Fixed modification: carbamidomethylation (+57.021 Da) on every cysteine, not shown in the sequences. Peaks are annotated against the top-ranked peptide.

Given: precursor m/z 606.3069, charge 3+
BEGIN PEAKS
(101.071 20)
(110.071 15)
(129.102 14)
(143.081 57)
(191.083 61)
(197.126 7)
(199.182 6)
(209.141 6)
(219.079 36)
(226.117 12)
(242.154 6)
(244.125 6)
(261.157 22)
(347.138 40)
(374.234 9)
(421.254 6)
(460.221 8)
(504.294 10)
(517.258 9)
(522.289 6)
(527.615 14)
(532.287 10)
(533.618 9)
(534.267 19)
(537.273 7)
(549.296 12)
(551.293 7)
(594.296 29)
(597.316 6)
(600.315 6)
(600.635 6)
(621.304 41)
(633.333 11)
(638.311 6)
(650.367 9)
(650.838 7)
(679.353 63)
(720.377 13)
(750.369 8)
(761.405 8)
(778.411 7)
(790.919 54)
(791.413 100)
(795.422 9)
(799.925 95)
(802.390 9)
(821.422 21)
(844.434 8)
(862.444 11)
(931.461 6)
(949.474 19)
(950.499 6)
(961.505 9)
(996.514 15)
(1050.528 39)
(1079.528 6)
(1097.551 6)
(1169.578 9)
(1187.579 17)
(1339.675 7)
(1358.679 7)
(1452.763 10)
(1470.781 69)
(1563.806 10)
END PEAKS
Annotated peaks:
imm. Q 101.07
imm. H 110.07
y1-H2O 129.10
a2 191.08
b2 219.08
y2-NH3 244.13
y2 261.16
b3 347.14
y3 374.23
internal LGLH 421.25
b4 460.22
y9-NH3++ 517.26
y14+++ 533.62
y4 534.27
y10++ 594.30
prec-NH3+++ 600.64
y5 621.30
y11++ 650.84
y12++ 679.35
y6 720.38
b7-NH3 750.37
y14-H2O++ 790.92
y14-NH3++ 791.41
y14++ 799.93
y7 821.42
y8-H2O 931.46
y8 949.47
y9 1050.53
b10-H2O 1079.53
b10 1097.55
y10-H2O 1169.58
y10 1187.58
y12-H2O 1339.68
y13-H2O 1452.76
y13 1470.78
ID: SMQLGLHTQTVSCLNK (0.99)
PTMs: only the fixed ones; Share of listed intensity explained: 75%; Cleavages seen: 13 of 15; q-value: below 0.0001; Protein match: Actin-like protein 7A (ACTL7A, A0A8D1FNL3); Species: Sus scrofa; Measured neutral mass: 1815.899 Da; Order taken from the database: S1-M2, N15-K16

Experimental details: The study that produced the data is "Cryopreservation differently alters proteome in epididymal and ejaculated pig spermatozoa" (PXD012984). This sample is of Sus scrofa domesticus origin. Sperm pellets extracted in urea/thiourea/CHAPS buffer, cleaned by 1D SDS-PAGE, in-gel trypsin digestion; nanoLC C18 180 min gradient on TripleTOF 5600, data-dependent acquisition for the spectral library and SWATH for quantification. Sample conditions: material: spermatozoa. Digestion of the proteins employed trypsin. Tandem mass spectra were obtained on TripleTOF 5600.